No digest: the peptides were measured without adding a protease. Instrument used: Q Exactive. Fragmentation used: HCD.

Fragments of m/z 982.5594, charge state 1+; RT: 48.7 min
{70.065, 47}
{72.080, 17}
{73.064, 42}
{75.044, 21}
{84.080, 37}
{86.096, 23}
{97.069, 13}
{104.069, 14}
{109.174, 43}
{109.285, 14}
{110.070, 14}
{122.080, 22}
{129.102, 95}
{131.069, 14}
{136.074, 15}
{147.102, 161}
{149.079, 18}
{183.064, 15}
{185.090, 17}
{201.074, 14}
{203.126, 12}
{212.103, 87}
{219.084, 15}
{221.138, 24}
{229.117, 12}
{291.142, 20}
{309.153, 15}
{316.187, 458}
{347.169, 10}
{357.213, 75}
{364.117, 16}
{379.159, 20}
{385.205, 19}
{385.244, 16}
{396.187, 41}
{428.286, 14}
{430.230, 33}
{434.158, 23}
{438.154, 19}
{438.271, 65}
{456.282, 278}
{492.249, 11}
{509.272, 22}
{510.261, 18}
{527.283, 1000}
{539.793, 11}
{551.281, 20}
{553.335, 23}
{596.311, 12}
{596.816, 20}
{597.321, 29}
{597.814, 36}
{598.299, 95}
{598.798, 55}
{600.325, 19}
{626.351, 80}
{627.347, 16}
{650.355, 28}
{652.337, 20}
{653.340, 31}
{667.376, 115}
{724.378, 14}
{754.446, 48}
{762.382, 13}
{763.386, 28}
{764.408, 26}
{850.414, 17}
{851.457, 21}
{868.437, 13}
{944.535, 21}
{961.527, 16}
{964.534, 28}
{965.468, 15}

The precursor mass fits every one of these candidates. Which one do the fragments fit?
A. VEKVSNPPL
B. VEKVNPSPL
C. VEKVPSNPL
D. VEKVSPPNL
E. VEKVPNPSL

E fits best. The counts of b and y ions that match are 7 for A, 9 for B, 9 for C, 7 for D and 11 for E.

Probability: 99%
Annotation: {"y(3)": 316.187, "y(4)": 430.230, "y(5)": 527.283, "y(6)": 626.351, "y(7)": 754.446, "b(2)": 229.117, "b(3)": 357.213, "b(4)": 456.282, "b(5)": 553.335, "b(6)": 667.376, "b(8)": 851.457, "y(5)-H2O": 509.272, "y(5)-NH3": 510.261, "b(4)-H2O": 438.271, "b(6)-NH3": 650.355, "a(4)": 428.286, "PS internal": 185.090, "PN internal": 212.103, "PNP internal": 309.153, "PNPS internal": 396.187, "Imm-P": 70.065, "Imm-V": 72.080, "Imm-K-NH3": 84.080, "Imm-L/I": 86.096}